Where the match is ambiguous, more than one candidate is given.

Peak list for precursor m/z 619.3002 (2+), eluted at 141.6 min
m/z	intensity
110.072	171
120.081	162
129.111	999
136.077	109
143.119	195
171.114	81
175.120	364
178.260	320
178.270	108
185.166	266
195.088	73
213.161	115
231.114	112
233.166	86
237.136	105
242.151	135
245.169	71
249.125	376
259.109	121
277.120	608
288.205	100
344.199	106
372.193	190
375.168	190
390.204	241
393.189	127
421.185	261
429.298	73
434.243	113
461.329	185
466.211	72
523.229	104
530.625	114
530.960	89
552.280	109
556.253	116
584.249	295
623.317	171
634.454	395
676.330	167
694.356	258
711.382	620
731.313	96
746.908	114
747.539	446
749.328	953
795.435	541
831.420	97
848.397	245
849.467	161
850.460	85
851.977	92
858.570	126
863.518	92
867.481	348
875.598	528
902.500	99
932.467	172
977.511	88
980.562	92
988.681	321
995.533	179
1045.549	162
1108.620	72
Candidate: EFIVPEGHYF - high
PTMs: none; Error: +3.5 ppm; Matched intensity: 30%; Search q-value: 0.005; From protein: Signal peptidase I (lepB, Q2KAE4); Organism: Rhizobium etli; Neutral mass: 1236.586 Da; Cleavage: one end was not made by the enzyme; Residues the ladder does not order: E1-F2, P5-E6, H8-F10
Identified fragments: 466.211 [y3]; 523.229 [y4]; 749.328 [y6]; 375.168 [y6 2+]; 848.397 [y7]; 277.120 [b2]; 390.204 [b3]; 731.313 [y6-H2O]; 259.109 [b2-H2O]; 372.193 [b3-H2O]; 249.125 [a2]; 421.185 [internal PEGH]; 584.249 [internal PEGHY]; 110.072 [imm(H)]; 120.081 [imm(F)]; 136.077 [imm(Y)]

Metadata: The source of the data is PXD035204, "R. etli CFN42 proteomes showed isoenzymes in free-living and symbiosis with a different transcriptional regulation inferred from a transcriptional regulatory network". Source organism: Rhizobium etli CFN 42. The sample: strain: CFN42; material: bacteroids from root nodules; setting: symbiosis with Phaseolus vulgaris; time: 18 days post-inoculation. Digestion enzyme: trypsin. The peptide ions were fragmented by HCD; the mass spectrometer was LTQ.